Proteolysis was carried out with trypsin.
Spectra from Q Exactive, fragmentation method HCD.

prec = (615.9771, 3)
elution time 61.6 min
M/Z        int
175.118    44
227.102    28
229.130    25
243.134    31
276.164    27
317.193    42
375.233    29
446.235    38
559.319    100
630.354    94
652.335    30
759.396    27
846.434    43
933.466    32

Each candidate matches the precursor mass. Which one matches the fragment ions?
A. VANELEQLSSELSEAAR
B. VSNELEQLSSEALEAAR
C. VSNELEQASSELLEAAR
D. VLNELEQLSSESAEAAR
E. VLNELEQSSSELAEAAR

Answer: B (VSNELEQLSSEALEAAR).

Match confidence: secure
Ion assignments:
559.319 → y5+
630.354 → y6+
175.118 → y1+
846.434 → y8+
317.193 → y3+
446.235 → y4+
933.466 → y9+
243.134 → int(EL)
652.335 → y12++
759.396 → y7+
229.130 → y2-NH3+